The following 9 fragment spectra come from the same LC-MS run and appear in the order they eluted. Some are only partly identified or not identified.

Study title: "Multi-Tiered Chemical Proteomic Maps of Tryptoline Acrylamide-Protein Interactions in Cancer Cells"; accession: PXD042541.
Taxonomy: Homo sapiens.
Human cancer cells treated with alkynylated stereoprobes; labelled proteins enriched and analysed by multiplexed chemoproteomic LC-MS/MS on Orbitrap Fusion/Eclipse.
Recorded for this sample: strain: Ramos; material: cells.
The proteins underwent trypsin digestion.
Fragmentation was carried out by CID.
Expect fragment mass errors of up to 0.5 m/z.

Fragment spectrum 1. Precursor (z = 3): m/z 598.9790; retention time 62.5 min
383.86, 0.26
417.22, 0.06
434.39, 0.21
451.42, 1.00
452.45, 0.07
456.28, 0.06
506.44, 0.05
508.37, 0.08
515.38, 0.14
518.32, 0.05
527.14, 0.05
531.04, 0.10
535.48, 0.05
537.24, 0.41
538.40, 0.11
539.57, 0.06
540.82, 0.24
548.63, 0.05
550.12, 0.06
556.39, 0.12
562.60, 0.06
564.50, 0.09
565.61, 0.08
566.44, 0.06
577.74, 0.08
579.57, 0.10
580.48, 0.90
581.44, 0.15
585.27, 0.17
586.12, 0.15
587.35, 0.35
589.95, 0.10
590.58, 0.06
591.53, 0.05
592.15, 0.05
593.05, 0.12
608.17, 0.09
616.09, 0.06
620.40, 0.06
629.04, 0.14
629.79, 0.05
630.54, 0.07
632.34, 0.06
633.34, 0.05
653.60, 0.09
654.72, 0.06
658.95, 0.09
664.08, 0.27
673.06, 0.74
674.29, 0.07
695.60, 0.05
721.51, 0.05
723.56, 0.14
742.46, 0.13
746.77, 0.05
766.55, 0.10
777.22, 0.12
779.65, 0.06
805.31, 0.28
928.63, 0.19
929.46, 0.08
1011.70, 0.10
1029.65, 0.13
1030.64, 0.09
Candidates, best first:
* HGVYVWGETWEK[TMTpro] - 0.98
Modifications: a TMTpro tag on K12
Formula: C79[13C]7H120N18[15N]2O22
Matched intensity: 51%
Backbone bonds with an ion: 6 of 11
Observed mass: 1793.915 Da
Peak assignments: 451.42 (y1) | 580.48 (y2) | 766.55 (y3) | 383.86 (y3^2) | 620.40 (y7^2) | 556.39 (b5) | 742.46 (b6) | 928.63 (b8) | 1029.65 (b9) | 515.38 (b9^2) | 673.06 (b11^2) | 664.08 (b11-18^2) | 434.39 (y1-17 or y4^2) | 593.05 (prec-18^3) | 452.45 (y1+i) | 581.44 (y2+i) | 929.46 (b8+i) | 1030.64 (b9+i)

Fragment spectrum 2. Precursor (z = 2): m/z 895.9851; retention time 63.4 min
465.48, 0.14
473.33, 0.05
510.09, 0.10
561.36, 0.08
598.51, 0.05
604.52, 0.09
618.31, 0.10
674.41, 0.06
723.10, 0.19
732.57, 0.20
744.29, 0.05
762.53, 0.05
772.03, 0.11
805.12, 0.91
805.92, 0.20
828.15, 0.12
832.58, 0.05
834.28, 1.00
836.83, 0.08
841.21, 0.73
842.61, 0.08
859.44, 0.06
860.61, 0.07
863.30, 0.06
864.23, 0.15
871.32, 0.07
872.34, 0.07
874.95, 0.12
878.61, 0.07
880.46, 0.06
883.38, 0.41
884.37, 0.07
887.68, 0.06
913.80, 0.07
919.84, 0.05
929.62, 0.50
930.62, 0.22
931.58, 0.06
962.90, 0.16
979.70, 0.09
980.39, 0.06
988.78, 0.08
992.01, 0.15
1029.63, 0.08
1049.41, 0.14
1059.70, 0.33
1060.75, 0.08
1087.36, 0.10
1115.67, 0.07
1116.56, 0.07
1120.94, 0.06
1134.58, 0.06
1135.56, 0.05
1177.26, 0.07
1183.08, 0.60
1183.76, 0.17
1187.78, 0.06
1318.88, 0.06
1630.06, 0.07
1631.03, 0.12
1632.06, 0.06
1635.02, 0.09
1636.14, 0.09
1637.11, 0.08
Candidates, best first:
* [TMTpro]-PAMQPAEIQFAQR - 0.50
Observed mass: 1789.956 Da
Peak assignments: 762.53 (y6) | 962.90 (y8) | 1059.70 (y9) | 1187.78 (y10) | 1318.88 (y11) | 473.33 (b2) | 604.52 (b3) | 732.57 (b4) | 1029.63 (b7) | 1060.75 (y9+i)

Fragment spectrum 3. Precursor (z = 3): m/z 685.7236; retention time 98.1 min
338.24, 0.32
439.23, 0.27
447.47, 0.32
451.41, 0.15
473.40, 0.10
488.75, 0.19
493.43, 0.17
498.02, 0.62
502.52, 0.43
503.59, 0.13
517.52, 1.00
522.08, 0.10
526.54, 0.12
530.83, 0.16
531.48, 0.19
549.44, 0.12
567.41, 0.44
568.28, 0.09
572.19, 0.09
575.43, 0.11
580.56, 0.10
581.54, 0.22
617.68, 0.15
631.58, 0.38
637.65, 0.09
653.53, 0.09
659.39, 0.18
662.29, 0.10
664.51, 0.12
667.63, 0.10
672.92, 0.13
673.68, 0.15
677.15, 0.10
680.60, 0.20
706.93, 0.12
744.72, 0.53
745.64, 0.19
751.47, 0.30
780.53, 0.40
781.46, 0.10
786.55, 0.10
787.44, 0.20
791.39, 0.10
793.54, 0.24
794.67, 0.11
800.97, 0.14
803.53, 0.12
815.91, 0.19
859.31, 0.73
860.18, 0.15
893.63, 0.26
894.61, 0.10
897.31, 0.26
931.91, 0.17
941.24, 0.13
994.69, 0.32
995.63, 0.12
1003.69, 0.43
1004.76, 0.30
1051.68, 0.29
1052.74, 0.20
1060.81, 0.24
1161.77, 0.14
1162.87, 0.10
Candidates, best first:
* [TMTpro]-STATDITGPIILQTYR via the M+1 peak - 0.99
Modifications: a TMTpro tag on the N-terminus
Formula: C85[13C]7H153N21[15N]2O29
Matched intensity: 66%
Backbone bonds with an ion: 10 of 15
Observed mass: 2054.149 Da (M+1 peak)
Peak assignments: 338.24 (y2) | 439.23 (y3) | 567.41 (y4) | 680.60 (y5) | 793.54 (y6) | 1003.69 (y8) | 502.52 (y8^2) | 1060.81 (y9) | 530.83 (y9^2) | 1161.77 (y10) | 581.54 (y10^2) | 493.43 (b2) | 780.53 (b5) | 893.63 (b6) | 447.47 (b6^2) | 994.69 (b7) | 498.02 (b7^2) | 1051.68 (b8) | 526.54 (b8^2) | 631.58 (b10^2) | 744.72 (b12^2) | 859.31 (b14^2) | 517.52 (b8-18^2) | 568.28 (y4+i) | 794.67 (y6+i) | 894.61 (b6+i) | 995.63 (b7+i) | 1004.76 (y8+i) | 1052.74 (b8+i) | 1162.87 (y10+i)

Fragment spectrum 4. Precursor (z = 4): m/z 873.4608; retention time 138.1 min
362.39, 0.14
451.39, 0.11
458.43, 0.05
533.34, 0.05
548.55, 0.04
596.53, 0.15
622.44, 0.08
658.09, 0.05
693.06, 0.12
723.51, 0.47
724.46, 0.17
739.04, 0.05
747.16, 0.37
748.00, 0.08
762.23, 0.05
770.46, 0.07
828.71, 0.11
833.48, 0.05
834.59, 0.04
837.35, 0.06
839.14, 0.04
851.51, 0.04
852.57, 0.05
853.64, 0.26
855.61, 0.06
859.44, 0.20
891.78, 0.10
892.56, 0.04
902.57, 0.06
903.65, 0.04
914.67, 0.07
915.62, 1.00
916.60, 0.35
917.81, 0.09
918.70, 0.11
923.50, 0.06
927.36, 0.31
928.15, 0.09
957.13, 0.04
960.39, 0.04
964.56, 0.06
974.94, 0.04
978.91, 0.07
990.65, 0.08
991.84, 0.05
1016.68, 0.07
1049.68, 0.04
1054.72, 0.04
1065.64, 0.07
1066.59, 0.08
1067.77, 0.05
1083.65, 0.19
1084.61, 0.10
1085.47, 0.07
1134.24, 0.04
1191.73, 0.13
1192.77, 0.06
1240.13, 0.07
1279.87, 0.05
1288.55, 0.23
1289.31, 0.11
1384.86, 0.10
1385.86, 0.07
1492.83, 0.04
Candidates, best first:
* [TMTpro]-SETPPVPPPPPYLASYPGFPENGAPGPPISR via the M+1 peak - 0.70
* [TMTpro]-SETPPVPPPPPYLASYPGFPEN[Deamidated]GAPGPPISR - 0.20
Observed mass: 3489.814 Da (M+1 peak)
Peak assignments, taking the likeliest candidate: 723.51 (y7) | 362.39 (y7^2) | 851.51 (y9) | 1191.73 (y12) | 596.53 (y12^2) | 1492.83 (y15) | 747.16 (y15^2) | 828.71 (y16^2) | 1288.55 (y25^2) | 622.44 (b3) | 915.62 (b6) | 833.48 (y9-18) | 990.65 (b16-18^2) | 724.46 (y7+i) | 916.60 (b6+i) | 1192.77 (y12+i)

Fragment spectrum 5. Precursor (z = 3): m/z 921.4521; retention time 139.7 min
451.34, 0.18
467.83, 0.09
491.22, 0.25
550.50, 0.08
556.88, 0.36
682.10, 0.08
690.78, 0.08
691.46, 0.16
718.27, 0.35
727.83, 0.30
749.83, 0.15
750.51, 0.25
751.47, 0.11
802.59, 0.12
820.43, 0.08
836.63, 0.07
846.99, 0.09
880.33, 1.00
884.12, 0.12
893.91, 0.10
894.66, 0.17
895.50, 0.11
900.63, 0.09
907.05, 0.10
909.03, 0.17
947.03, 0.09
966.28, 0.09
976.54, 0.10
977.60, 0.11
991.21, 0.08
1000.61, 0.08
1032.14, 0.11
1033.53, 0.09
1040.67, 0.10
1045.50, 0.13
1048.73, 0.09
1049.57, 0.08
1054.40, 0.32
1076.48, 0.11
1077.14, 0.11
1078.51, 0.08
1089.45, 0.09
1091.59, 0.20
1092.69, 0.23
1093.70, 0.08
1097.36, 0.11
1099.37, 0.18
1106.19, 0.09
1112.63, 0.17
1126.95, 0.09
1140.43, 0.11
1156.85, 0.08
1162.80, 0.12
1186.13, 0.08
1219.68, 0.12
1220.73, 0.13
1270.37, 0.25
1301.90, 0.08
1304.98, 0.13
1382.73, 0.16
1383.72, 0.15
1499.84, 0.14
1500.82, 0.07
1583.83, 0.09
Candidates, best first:
* EEQK[TMTpro]DFVSLYQDFENFYTR - 0.70
Observed mass: 2761.334 Da
Peak assignments: 976.54 (y7) | 1091.59 (y8) | 1219.68 (y9) | 1382.73 (y10) | 467.83 (b5^2) | 690.78 (b9^2) | 836.63 (b11^2) | 893.91 (b12^2) | 1032.14 (b14^2) | 1089.45 (b15^2) | 1162.80 (b16^2) | 1383.72 (y10+i)

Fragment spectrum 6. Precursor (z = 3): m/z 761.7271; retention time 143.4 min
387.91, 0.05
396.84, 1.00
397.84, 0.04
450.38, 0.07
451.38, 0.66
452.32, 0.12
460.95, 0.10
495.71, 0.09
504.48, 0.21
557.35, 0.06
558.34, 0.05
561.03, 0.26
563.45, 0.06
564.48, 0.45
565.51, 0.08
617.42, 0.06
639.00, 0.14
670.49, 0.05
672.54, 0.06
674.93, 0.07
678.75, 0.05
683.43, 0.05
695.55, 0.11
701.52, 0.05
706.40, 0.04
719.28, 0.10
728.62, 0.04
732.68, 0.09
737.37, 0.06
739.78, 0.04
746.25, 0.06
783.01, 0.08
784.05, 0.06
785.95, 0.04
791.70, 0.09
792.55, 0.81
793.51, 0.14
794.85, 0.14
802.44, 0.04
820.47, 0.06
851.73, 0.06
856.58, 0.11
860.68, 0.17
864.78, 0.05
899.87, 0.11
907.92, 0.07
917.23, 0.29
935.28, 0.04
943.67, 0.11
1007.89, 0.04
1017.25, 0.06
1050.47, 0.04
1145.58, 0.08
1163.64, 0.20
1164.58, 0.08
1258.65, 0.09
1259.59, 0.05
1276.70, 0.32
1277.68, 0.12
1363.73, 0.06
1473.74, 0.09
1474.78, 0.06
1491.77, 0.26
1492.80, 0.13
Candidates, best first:
* SYFSSFTDDIISQPMLK[TMTpro] - 0.99
Modifications: a TMTpro tag on K17
Formula: C98[13C]7H160N20[15N]2O32S
Matched intensity: 85%
Backbone bonds with an ion: 15 of 16
Observed mass: 2282.159 Da
Peak assignments: 451.38 (y1) | 564.48 (y2) | 695.55 (y3) | 792.55 (y4) | 396.84 (y4^2) | 460.95 (y5^2) | 504.48 (y6^2) | 561.03 (y7^2) | 617.42 (y8^2) | 674.93 (y9^2) | 732.68 (y10^2) | 783.01 (y11^2) | 856.58 (y12^2) | 899.87 (y13^2) | 943.67 (y14^2) | 1017.25 (y15^2) | 719.28 (b6) | 820.47 (b7) | 1050.47 (b9) | 1163.64 (b10) | 1276.70 (b11) | 639.00 (b11^2) | 1363.73 (b12) | 1491.77 (b13) | 794.85 (b14^2) | 860.68 (b15^2) | 917.23 (b16^2) | 802.44 (b7-18) | 1145.58 (b10-18) | 1258.65 (b11-18) | 1473.74 (b13-18) | 737.37 (b13-18^2) | 785.95 (b14-18^2) | 452.32 (y1+i) | 565.51 (y2+i) | 793.51 (y4+i) | 1164.58 (b10+i) | 1259.59 (b11-18+i) | 1277.68 (b11+i) | 1474.78 (b13-18+i) | 1492.80 (b13+i)

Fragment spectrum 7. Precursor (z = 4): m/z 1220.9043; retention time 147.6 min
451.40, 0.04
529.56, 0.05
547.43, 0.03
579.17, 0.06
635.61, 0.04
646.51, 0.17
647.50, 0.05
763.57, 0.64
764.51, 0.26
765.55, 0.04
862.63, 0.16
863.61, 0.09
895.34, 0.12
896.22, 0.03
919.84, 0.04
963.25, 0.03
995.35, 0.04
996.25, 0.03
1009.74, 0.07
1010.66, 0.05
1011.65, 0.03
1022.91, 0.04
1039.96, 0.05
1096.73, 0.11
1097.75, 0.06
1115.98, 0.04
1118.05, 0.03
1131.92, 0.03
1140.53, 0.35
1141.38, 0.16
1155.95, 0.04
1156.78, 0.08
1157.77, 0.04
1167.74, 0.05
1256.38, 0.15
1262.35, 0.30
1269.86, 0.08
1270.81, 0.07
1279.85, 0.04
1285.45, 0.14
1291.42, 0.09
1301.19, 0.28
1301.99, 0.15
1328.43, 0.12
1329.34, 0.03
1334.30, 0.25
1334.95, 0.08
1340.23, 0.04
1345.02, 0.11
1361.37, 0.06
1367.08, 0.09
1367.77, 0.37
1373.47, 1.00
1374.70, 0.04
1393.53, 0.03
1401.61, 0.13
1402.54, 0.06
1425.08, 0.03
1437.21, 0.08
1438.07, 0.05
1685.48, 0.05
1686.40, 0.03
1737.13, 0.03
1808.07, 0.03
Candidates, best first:
* [TMTpro]-ELVPDQAVISDSTFSLAN[Deamidated]SPGSESVTK[TMTpro]DDALSFVPSQK[TMTpro] via the M+1 peak - 0.50
* [TMTpro]-ELVPDQ[Deamidated]AVISDSTFSLANSPGSESVTK[TMTpro]DDALSFVPSQK[TMTpro] via the M+1 peak - 0.15
* [TMTpro]-ELVPDQAVISDSTFSLANSPGSESVTK[TMTpro]DDALSFVPSQ[Deamidated]K[TMTpro] via the M+1 peak - 0.15
Observed mass: 4879.588 Da (M+1 peak)
Peak assignments, taking the likeliest candidate: 451.40 (y1) | 763.57 (y4) | 862.63 (y5) | 1009.74 (y6) | 1096.73 (y7) | 1022.91 (y13^2) | 1301.19 (y19^2) | 1401.61 (y21^2) | 1437.21 (y22^2) | 547.43 (b2) | 646.51 (b3) | 1156.78 (b8) | 1269.86 (b9) | 1140.53 (b19^2) | 1685.48 (b27^2) | 647.50 (b3+i) | 764.51 (y4+i) | 863.61 (y5+i) | 1010.66 (y6+i) | 1097.75 (y7+i) | 1157.77 (b8+i) | 1270.81 (b9+i)

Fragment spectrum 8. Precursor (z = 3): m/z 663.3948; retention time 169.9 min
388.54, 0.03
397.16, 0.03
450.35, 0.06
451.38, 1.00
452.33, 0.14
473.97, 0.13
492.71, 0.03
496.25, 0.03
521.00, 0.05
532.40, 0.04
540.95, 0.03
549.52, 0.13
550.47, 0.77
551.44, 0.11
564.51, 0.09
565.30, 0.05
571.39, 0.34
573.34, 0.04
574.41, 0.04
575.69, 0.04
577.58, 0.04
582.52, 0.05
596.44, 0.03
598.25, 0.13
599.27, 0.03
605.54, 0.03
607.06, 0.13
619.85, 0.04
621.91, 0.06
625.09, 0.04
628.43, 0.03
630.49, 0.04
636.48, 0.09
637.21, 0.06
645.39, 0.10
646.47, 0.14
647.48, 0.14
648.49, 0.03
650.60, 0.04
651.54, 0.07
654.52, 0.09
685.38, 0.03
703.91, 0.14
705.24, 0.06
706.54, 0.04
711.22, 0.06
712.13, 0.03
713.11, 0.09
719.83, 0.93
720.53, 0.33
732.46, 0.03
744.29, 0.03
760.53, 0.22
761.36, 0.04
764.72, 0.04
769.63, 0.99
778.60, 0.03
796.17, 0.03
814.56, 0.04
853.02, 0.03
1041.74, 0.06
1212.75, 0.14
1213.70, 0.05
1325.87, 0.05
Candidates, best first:
* EAVVNTQELLDLLVK[TMTpro] - 0.55
Observed mass: 1987.163 Da
Peak assignments: 451.38 (y1) | 550.47 (y2) | 549.52 (b10^2) | 1212.75 (b11) | 607.06 (b11^2) | 1325.87 (b12) | 719.83 (b13^2) | 769.63 (b14^2) | 532.40 (y2-18) | 645.39 (y3-18) | 646.47 (y3-17) | 596.44 (b6-18) | 654.52 (b12-18^2) | 760.53 (b14-18^2) | 452.33 (y1+i) | 551.44 (y2+i) | 1213.70 (b11+i)

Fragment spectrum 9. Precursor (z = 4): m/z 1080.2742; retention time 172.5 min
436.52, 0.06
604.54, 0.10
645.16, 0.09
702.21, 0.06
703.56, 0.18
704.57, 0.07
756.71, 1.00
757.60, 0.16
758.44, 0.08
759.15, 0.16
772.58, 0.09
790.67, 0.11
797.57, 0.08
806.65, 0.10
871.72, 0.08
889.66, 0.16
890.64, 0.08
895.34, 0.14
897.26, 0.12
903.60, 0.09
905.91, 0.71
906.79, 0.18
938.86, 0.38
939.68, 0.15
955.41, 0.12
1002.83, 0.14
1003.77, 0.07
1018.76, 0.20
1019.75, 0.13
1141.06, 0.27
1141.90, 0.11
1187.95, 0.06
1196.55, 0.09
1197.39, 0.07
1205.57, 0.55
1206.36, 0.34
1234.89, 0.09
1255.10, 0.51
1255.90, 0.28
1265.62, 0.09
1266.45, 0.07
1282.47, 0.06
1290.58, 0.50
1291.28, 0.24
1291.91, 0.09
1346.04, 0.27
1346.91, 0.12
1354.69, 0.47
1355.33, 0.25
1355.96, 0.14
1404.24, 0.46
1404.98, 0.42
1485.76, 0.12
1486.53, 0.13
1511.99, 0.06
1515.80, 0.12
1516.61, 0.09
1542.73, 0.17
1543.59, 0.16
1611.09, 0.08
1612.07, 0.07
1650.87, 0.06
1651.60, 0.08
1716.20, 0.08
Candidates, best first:
* [TMTpro]-LGEVSVESENYVQAVEEFQSC[Carbamidomethyl]LN[Deamidated]LQEQYLEAHDR - 0.35
* [TMTpro]-LGEVSVESENYVQAVEEFQSC[Carbamidomethyl]LNLQEQ[Deamidated]YLEAHDR - 0.25
* [TMTpro]-LGEVSVESENYVQAVEEFQSC[Carbamidomethyl]LNLQ[Deamidated]EQYLEAHDR - 0.25
* [TMTpro]-LGEVSVESENYVQAVEEFQ[Deamidated]SC[Carbamidomethyl]LNLQEQYLEAHDR - 0.10
Observed mass: 4317.068 Da
Peak assignments, taking the likeliest candidate: 903.60 (y7) | 645.16 (y10^2) | 759.15 (y12^2) | 938.86 (y15^2) | 1141.06 (y18^2) | 1205.57 (y19^2) | 1255.10 (y20^2) | 1290.58 (y21^2) | 1354.69 (y22^2) | 1404.24 (y23^2) | 1485.76 (y24^2) | 1542.73 (y25^2) | 1650.87 (y27^2) | 604.54 (b3) | 703.56 (b4) | 790.67 (b5) | 889.66 (b6) | 1018.76 (b7) | 1234.89 (b9) | 1511.99 (b11) | 756.71 (b11^2) | 1611.09 (b12) | 1265.62 (b20^2) | 1515.80 (b24^2) | 772.58 (b5-18) | 871.72 (b6-18) | 704.57 (b4+i) | 890.64 (b6+i) | 1019.75 (b7+i) | 1612.07 (b12+i)